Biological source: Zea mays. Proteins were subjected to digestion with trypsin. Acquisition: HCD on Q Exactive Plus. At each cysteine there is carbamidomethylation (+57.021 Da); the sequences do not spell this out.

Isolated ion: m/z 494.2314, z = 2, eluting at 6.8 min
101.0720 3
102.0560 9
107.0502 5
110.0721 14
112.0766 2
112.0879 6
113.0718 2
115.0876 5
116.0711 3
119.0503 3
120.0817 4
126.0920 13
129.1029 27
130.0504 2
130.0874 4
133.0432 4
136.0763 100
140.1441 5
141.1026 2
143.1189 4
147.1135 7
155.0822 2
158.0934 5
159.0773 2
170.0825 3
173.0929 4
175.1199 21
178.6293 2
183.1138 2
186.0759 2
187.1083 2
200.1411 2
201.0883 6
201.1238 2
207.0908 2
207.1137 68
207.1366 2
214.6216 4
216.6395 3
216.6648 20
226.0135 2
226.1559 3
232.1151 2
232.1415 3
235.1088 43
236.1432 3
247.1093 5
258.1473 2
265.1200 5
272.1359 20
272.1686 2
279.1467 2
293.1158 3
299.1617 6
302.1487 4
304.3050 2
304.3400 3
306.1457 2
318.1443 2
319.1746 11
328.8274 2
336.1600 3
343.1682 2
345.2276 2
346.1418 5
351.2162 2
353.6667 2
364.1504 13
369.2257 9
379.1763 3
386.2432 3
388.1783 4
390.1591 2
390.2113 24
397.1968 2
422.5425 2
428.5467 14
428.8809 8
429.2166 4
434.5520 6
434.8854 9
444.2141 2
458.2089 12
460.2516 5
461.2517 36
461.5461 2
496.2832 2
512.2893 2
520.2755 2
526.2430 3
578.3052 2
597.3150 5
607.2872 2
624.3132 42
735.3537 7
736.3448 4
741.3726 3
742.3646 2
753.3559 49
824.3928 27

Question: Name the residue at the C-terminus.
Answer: The residue is arginine (R).

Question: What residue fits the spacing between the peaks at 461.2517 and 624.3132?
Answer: Difference 163.0615, in line with tyrosine (Y) (residue mass 163.0633).

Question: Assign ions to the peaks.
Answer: 175.1199 (y1 +R), 232.1415 (y2 +G), 319.1746 (y3 +S), 390.2113 (y4 +A), 461.2517 (y5 +A), 624.3132 (y6 +Y), 753.3559 (y7 +E), 824.3928 (y8 +A), 235.1088 (b2 +YA), 364.1504 (b3 +E), 158.0934 (y1-NH3), 302.1487 (y3-NH3), 607.2872 (y6-NH3), 346.1418 (b3-H2O), 207.1137 (a2), 336.1600 (a3), 159.0773 (int AS), 173.0929 (int AE-CO), 201.0883 (int AE), 265.1200 (int EY-CO), 293.1158 (int EY), 306.1457 (int YAA), 102.0560 (E immonium), 112.0879 (R-NH3 immonium), 136.0763 (Y immonium)

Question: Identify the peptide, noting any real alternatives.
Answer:
1. YAEYAASGR (99%)